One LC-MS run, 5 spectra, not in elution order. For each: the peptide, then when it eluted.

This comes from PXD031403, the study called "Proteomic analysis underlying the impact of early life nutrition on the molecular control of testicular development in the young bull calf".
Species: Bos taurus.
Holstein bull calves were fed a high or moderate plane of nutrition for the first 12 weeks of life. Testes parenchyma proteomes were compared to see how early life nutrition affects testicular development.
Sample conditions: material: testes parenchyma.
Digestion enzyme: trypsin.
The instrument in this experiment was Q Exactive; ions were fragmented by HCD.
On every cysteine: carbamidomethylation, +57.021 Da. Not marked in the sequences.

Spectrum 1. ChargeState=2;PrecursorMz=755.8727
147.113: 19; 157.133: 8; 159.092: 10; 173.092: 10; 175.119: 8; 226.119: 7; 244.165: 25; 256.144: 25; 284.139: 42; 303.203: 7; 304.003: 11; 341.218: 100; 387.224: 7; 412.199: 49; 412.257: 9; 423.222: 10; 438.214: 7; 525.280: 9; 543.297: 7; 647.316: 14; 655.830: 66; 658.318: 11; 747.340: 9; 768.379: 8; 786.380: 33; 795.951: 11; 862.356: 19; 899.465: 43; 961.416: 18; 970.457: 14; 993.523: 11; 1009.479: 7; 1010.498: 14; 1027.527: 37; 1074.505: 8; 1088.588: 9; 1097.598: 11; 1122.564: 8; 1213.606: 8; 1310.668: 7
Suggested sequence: EAPWQIQDMAPPK 99%
Fragment ions:
147.113: 19 y1; 157.133: 8 ?; 159.092: 10 imm. W; 173.092: 10 a2; 175.119: 8 ?; 226.119: 7 ?; 244.165: 25 y2; 256.144: 25 int PW-CO; 284.139: 42 int PW; 303.203: 7 ?; 304.003: 11 ?; 341.218: 100 y3; 387.224: 7 ?; 412.199: 49 int PWQ; 412.257: 9 y4; 423.222: 10 ?; 438.214: 7 ?; 525.280: 9 int PWQI; 543.297: 7 y5; 647.316: 14 y11-NH3 2+; 655.830: 66 y11 2+; 658.318: 11 y6; 747.340: 9 ?; 768.379: 8 y7-H2O; 786.380: 33 y7; 795.951: 11 ?; 862.356: 19 ?; 899.465: 43 y8; 961.416: 18 ?; 970.457: 14 ?; 993.523: 11 ?; 1009.479: 7 ?; 1010.498: 14 y9-NH3; 1027.527: 37 y9; 1074.505: 8 ?; 1088.588: 9 ?; 1097.598: 11 ?; 1122.564: 8 ?; 1213.606: 8 y10; 1310.668: 7 y11
Recorded at 71.8 min

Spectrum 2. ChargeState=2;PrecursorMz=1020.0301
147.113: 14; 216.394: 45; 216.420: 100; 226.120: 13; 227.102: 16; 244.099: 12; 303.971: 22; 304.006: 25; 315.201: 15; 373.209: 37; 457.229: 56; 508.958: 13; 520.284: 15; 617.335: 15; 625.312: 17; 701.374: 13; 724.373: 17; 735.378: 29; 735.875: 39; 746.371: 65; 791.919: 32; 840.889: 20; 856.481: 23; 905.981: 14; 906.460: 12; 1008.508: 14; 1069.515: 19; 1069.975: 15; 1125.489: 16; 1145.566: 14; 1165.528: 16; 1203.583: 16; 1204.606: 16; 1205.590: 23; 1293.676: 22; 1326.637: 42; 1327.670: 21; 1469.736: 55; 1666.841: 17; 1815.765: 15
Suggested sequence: LDLDIPVQHYVPEFPEK 99%
Fragment ions:
147.113: 14 y1; 216.394: 45 ?; 216.420: 100 ?; 226.120: 13 ?; 227.102: 16 ?; 244.099: 12 ?; 303.971: 22 ?; 304.006: 25 ?; 315.201: 15 ?; 373.209: 37 y3; 457.229: 56 b4; 508.958: 13 ?; 520.284: 15 y4; 617.335: 15 ?; 625.312: 17 int PVQHY; 701.374: 13 ?; 724.373: 17 ?; 735.378: 29 y12 2+; 735.875: 39 y12 2+ isotope; 746.371: 65 y6; 791.919: 32 y13 2+; 840.889: 20 ?; 856.481: 23 ?; 905.981: 14 y15 2+; 906.460: 12 ?; 1008.508: 14 y8; 1069.515: 19 ?; 1069.975: 15 ?; 1125.489: 16 ?; 1145.566: 14 y9; 1165.528: 16 ?; 1203.583: 16 ?; 1204.606: 16 ?; 1205.590: 23 ?; 1293.676: 22 b11; 1326.637: 42 ?; 1327.670: 21 ?; 1469.736: 55 y12; 1666.841: 17 b14; 1815.765: 15 ?
Recorded at 93.8 min

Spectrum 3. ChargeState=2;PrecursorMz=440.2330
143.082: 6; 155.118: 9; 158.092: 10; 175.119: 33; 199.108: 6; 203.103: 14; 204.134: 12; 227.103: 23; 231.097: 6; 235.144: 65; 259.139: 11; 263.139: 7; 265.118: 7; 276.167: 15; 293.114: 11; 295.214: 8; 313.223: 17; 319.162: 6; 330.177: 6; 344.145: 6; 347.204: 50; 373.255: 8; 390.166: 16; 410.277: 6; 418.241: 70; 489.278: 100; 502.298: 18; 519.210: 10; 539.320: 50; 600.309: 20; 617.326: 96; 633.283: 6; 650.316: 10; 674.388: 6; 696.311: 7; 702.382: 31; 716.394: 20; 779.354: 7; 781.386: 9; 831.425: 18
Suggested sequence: YVDEVVR 99%
Fragment ions:
143.082: 6 ?; 155.118: 9 ?; 158.092: 10 y1-NH3; 175.119: 33 y1; 199.108: 6 ?; 203.103: 14 ?; 204.134: 12 ?; 227.103: 23 ?; 231.097: 6 ?; 235.144: 65 a2; 259.139: 11 ?; 263.139: 7 b2; 265.118: 7 ?; 276.167: 15 ?; 293.114: 11 ?; 295.214: 8 ?; 313.223: 17 ?; 319.162: 6 ?; 330.177: 6 ?; 344.145: 6 int VDE; 347.204: 50 ?; 373.255: 8 y3; 390.166: 16 ?; 410.277: 6 ?; 418.241: 70 ?; 489.278: 100 ?; 502.298: 18 y4; 519.210: 10 ?; 539.320: 50 ?; 600.309: 20 ?; 617.326: 96 y5; 633.283: 6 ?; 650.316: 10 ?; 674.388: 6 ?; 696.311: 7 ?; 702.382: 31 ?; 716.394: 20 y6; 779.354: 7 ?; 781.386: 9 ?; 831.425: 18 ?
Recorded at 29.6 min

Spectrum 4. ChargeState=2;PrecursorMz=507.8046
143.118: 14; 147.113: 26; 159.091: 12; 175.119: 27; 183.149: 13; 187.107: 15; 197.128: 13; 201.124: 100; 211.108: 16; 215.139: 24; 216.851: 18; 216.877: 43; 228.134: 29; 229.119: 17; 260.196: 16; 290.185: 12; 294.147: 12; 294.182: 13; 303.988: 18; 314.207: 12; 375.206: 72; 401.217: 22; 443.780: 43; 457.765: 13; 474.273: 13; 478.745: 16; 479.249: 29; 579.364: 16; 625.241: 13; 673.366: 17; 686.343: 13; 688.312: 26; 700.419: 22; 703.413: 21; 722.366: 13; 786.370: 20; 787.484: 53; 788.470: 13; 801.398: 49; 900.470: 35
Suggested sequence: VQSLLVPMK 98%
Fragment ions:
143.118: 14 ?; 147.113: 26 y1; 159.091: 12 ?; 175.119: 27 ?; 183.149: 13 ?; 187.107: 15 ?; 197.128: 13 ?; 201.124: 100 ?; 211.108: 16 b2-NH3; 215.139: 24 ?; 216.851: 18 ?; 216.877: 43 ?; 228.134: 29 b2; 229.119: 17 ?; 260.196: 16 ?; 290.185: 12 ?; 294.147: 12 ?; 294.182: 13 y5 2+; 303.988: 18 ?; 314.207: 12 int SLL; 375.206: 72 y3; 401.217: 22 ?; 443.780: 43 ?; 457.765: 13 ?; 474.273: 13 y4; 478.745: 16 ?; 479.249: 29 ?; 579.364: 16 ?; 625.241: 13 ?; 673.366: 17 ?; 686.343: 13 ?; 688.312: 26 ?; 700.419: 22 ?; 703.413: 21 ?; 722.366: 13 ?; 786.370: 20 ?; 787.484: 53 y7; 788.470: 13 ?; 801.398: 49 ?; 900.470: 35 ?
Recorded at 63.8 min

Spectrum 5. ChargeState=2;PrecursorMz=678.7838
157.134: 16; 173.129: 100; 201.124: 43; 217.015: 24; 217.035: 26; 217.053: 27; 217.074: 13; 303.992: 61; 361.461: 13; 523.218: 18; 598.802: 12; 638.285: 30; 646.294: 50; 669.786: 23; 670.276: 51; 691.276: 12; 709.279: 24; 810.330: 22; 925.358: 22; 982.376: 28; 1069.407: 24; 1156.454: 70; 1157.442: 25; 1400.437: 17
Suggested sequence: SLSSGDTGECTDK 99%
Fragment ions:
157.134: 16 ?; 173.129: 100 a2; 201.124: 43 b2; 217.015: 24 ?; 217.035: 26 ?; 217.053: 27 ?; 217.074: 13 ?; 303.992: 61 ?; 361.461: 13 ?; 523.218: 18 y4; 598.802: 12 ?; 638.285: 30 ?; 646.294: 50 ?; 669.786: 23 precursor-H2O 2+; 670.276: 51 precursor-NH3 2+; 691.276: 12 y6-H2O; 709.279: 24 y6; 810.330: 22 y7; 925.358: 22 y8; 982.376: 28 y9; 1069.407: 24 y10; 1156.454: 70 y11; 1157.442: 25 ?; 1400.437: 17 ?
Recorded at 17.7 min